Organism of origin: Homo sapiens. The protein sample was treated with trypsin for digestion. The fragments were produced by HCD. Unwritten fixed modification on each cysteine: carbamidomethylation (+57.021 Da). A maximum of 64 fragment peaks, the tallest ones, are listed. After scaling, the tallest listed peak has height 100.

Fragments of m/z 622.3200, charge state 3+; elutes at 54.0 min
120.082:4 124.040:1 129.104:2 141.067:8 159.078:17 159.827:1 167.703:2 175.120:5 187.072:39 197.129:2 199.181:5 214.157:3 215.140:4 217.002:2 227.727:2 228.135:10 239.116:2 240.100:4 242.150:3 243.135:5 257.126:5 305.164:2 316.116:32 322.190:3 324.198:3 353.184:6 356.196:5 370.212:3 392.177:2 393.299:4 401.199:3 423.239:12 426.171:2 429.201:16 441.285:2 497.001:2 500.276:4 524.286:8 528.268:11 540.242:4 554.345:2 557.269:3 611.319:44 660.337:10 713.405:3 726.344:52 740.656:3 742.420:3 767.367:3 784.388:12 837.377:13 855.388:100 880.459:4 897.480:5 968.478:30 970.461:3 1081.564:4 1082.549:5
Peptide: GEEIVQQLIEN(deam)STTFR (secure)
Modified residues: deamidation on N11 | Monoisotopic mass: 1863.9214 Da | Mass error: +9.0 ppm | Share of listed intensity explained: 85% | Protein: tRNA (adenine(58)-N(1))-methyltransferase non-catalytic subunit TRM6 (TRMT6, Q9UJA5) | Protein positions: 121-136 | Observed mass: 1863.938 Da | Residues whose order the peaks leave open: G1-E2
Peak identities: 175.120 [y(1)]; 322.190 [y(2)]; 423.239 [y(3)]; 524.286 [y(4)]; 611.319 [y(5)]; 726.344 [y(6)]; 855.388 [y(7)]; 968.478 [y(8)]; 1081.564 [y(9)]; 187.072 [b(2)]; 316.116 [b(3)]; 429.201 [b(4)]; 528.268 [b(5)]; 784.388 [b(7)]; 897.480 [b(8)]; 305.164 [y(2)-NH3]; 837.377 [y(7)-H2O]; 660.337 [y(11)-H2O++]; 767.367 [b(7)-NH3]; 159.078 [a(2)]; 500.276 [a(5)]; 214.157 [int QL-CO]; 215.140 [int EI-CO]; 228.135 [int VQ]; 242.150 [int QL]; 243.135 [int EI]; 257.126 [int QQ]; 356.196 [int VQQ]; 370.212 [int QQL]; 120.082 [F immonium]